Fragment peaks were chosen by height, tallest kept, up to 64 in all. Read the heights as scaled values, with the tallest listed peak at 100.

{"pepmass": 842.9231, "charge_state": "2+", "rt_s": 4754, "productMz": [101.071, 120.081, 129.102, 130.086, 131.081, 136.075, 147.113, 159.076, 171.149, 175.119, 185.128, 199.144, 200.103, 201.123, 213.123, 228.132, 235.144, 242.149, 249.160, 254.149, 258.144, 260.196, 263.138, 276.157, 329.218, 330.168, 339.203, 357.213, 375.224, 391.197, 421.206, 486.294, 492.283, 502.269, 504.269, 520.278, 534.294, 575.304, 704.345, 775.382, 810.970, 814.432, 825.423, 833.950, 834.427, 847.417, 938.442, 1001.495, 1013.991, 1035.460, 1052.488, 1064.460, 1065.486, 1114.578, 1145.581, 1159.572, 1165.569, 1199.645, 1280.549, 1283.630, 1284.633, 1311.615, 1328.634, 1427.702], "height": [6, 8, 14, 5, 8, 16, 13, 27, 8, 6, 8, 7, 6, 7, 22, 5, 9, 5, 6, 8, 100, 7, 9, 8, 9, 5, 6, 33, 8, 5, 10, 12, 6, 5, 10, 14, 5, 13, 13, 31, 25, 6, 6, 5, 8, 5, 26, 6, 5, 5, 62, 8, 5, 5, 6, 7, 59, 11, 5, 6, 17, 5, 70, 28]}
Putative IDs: {"SAVVYLNYAEAEVEK": 0.99}
Chemical formula: C76H117N17O26; Precursor mass error: -2.3 ppm; Share of listed intensity explained: 71%; Cleavages seen: 13 of 14; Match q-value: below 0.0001; Residues the ladder does not order: S1-A2
Peak assignments:
ion	m/z
y1	147.113
y2	276.157
y3	375.224
y4	504.269
y5	575.304
y6	704.345
y7	775.382
y8	938.442
y9	1052.488
y10	1165.569
y11	1328.634
y12	1427.702
b2	159.076
b3	258.144
b4	357.213
b5	520.278
y1-H2O	129.102
y1-NH3	130.086
y9-NH3	1035.460
y11-NH3	1311.615
b4-H2O	339.203
b5-H2O	502.269
a2	131.081
a4	329.218
a5	492.283
int(VV-CO)	171.149
int(VV)	199.144
int(LN)	228.132
int(VY-CO)	235.144
int(VY)	263.138
int(YLN)	391.197
imm Y	136.075

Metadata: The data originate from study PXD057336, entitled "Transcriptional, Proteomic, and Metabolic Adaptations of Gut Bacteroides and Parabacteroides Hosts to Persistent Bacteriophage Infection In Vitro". Cleavage enzyme: trypsin. Note that the data were acquired on Orbitrap Exploris 480 with HCD fragmentation.